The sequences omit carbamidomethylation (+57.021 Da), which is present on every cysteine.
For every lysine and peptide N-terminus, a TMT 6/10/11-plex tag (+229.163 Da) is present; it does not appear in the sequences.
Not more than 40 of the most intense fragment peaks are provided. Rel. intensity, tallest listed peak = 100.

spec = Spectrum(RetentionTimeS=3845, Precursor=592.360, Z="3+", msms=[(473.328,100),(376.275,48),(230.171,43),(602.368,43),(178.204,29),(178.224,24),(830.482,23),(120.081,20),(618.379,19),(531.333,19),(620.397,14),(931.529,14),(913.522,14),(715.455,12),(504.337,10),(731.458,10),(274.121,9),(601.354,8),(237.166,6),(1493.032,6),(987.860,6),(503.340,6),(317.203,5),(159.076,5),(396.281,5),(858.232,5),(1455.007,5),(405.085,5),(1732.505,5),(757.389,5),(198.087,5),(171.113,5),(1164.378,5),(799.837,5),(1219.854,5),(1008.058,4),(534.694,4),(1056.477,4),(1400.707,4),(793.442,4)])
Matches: {"TSIAIDTIINQK": "99%"}
PTMs: only the fixed ones | Elemental formula: C73[13C]8H141N17[15N]2O24 | Theoretical neutral mass: 1774.0606 Da | Bond coverage: 9 of 11 | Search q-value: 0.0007 | Protein: ATP synthase F(1) complex subunit alpha, mitochondrial (Atp5f1a, Q03265) | Species: Mus musculus | Measured neutral mass: 1774.058 Da | Order not shown by the fragments: T1-I3
Peak assignments: y1 (376.275), y2 (504.337), y3 (618.379), y4 (731.458), b3 (531.333), b4 (602.368), b5 (715.455), b6 (830.482), b7 (931.529), y3-NH3 (601.354), b7-H2O (913.522), a3 (503.340), intact tag (230.171)

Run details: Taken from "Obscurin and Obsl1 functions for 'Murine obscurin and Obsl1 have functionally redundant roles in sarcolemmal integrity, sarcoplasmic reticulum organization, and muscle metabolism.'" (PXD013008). Sample species: Mus musculus. The study asks what unique and redundant roles obscurin and its homolog Obsl1 play in skeletal muscle, using obscurin knockout, muscle-specific Obsl1 knockout and double knockout mice. Tibialis anterior and soleus muscle proteomes were compared between control and knockout genotypes using isobaric labelling with all genotypes multiplexed in one set per muscle. Sample conditions: run type: fraction series; material: tibialis anterior muscle. Peptides were generated by digestion with trypsin. Instrument: LTQ Orbitrap Elite (fragmentation by HCD).